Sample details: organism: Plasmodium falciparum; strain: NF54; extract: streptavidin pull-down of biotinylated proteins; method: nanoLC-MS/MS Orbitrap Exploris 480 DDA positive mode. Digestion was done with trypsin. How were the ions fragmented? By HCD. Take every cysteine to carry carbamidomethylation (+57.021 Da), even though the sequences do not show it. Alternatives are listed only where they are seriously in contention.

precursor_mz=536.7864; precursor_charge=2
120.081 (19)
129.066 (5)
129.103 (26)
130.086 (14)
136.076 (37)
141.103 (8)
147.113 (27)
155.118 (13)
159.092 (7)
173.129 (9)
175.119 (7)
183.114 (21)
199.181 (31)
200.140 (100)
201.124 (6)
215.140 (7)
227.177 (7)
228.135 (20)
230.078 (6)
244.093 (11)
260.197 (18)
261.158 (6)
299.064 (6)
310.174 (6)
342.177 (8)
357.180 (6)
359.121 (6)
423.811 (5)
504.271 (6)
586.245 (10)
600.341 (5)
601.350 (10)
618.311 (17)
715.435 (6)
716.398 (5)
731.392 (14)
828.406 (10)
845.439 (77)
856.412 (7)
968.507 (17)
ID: NININDELK
Confidence in the match: 99%
Mods: none
Molecular formula: C45H77N13O17
Theoretical neutral mass: 1071.5560 Da
Precursor error: +2.1 ppm
Intensity explained: 56%
Bond coverage: 6 of 8
Measured neutral mass: 1071.558 Da
Peak annotations:
120.081 (19) (unknown)
129.066 (5) (unknown)
129.103 (26) (y1-H2O)
130.086 (14) (y1-NH3)
136.076 (37) (unknown)
141.103 (8) (unknown)
147.113 (27) (y1)
155.118 (13) (unknown)
159.092 (7) (unknown)
173.129 (9) (unknown)
175.119 (7) (unknown)
183.114 (21) (unknown)
199.181 (31) (unknown)
200.140 (100) (a2)
201.124 (6) (unknown)
215.140 (7) (unknown)
227.177 (7) (unknown)
228.135 (20) (b2)
230.078 (6) (internal ND)
244.093 (11) (unknown)
260.197 (18) (y2)
261.158 (6) (unknown)
299.064 (6) (unknown)
310.174 (6) (unknown)
342.177 (8) (b3)
357.180 (6) (unknown)
359.121 (6) (internal NDE)
423.811 (5) (unknown)
504.271 (6) (y4)
586.245 (10) (unknown)
600.341 (5) (unknown)
601.350 (10) (unknown)
618.311 (17) (y5)
715.435 (6) (unknown)
716.398 (5) (unknown)
731.392 (14) (y6)
828.406 (10) (y7-NH3)
845.439 (77) (y7)
856.412 (7) (unknown)
968.507 (17) (unknown)